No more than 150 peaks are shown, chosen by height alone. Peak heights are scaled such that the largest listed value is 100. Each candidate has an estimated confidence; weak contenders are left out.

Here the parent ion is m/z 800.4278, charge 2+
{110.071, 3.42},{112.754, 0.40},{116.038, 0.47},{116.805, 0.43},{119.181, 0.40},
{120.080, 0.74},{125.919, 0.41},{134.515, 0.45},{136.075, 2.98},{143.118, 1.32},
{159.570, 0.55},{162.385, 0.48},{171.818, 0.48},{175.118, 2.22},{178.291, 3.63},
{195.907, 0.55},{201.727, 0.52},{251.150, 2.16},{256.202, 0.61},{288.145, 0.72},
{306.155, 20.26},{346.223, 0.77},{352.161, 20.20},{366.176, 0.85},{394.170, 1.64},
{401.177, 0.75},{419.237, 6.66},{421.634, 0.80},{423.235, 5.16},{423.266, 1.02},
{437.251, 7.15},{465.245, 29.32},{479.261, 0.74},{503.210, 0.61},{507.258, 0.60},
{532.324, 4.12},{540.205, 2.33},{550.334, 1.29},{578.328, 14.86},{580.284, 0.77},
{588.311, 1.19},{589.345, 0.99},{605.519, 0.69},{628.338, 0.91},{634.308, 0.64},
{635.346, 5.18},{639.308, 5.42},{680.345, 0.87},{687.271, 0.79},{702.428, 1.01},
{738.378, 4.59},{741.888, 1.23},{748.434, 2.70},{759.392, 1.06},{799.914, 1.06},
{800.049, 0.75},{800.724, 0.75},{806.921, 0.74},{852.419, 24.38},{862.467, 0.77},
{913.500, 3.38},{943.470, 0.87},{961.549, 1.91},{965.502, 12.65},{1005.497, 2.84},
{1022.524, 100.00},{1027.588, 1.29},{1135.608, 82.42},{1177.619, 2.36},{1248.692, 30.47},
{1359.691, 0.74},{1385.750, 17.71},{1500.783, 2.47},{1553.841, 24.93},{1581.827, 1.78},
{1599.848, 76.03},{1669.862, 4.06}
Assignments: y1 = 175.118; y3 = 423.235; y5 = 639.308; y6 = 738.378; y7 = 852.419; y8 = 965.502; y9 = 1022.524; y10 = 1135.608; y11 = 1248.692; y12 = 1385.750; y13 = 1500.783; b3 = 352.161; b4 = 465.245; b5 = 578.328; b6 = 635.346; b7 = 748.434; b9 = 961.549; b11 = 1177.619; y9-NH3 = 1005.497; y13-H2O++ = 741.888; a4 = 437.251; a5 = 550.334; p = 1599.848; internal HL = 251.150; internal S(fo)HL = 366.176; internal S(fo)HLL = 479.261; imm H = 110.071; imm F = 120.080
Match: VS(fo)HLLGINVTDFTR
Chance of being right: 0.85
Also possible: n/a
PTMs: formylation on S2; Elemental formula: C71H114N20O22; Monoisotopic mass: 1598.8417 Da; Error: -0.4 ppm; Share of listed intensity explained: 82%; Organism: Mus musculus; Stretches of unproven order: T10-D11, F12-T13

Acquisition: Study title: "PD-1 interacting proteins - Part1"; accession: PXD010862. Taxon: Mus musculus. The sample: material: CD4+ effector T cells; extract: Strep-Tactin affinity purification of PD-1 complexes. Proteins were digested with trypsin. MS/MS acquired on Orbitrap Fusion Lumos. Fragment m/z values are singly charged equivalents where a charge could be assigned, and as recorded otherwise.